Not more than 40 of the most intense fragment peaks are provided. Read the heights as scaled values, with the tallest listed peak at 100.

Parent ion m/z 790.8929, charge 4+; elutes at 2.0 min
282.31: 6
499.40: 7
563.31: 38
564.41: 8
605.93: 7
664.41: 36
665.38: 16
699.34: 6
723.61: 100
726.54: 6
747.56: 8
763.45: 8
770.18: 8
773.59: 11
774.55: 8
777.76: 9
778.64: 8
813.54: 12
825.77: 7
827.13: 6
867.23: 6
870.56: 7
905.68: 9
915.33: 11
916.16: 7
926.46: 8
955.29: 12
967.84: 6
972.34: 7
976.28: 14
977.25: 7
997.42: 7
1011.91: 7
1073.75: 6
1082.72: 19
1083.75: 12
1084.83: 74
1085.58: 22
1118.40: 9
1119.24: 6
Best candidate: NLEITQNLAGGVENTLAAVLDC[Carbamidomethyl]TVTPM[Oxidation]GSR 90%
Calculated mass: 3159.5540 Da
Measured neutral mass: 3159.542 Da
Identified fragments: y5 563.31 | y5++ 282.31 | y6 664.41 | y7 763.45 | y14++ 747.56 | y18++ 976.28 | y21++ 1082.72 | y22++ 1118.40 | b6 699.34 | b7 813.54 | b8 926.46 | b15++ 777.76 | b18++ 905.68 | b19++ 955.29 | y21-H2O++ 1073.75 | y5 isotope 564.41 | y6 isotope 665.38

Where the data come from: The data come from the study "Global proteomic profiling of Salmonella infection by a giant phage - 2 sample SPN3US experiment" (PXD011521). Enzyme: trypsin. The spectra were recorded on LTQ Orbitrap Velos. Expect fragment mass errors of up to 0.5 m/z.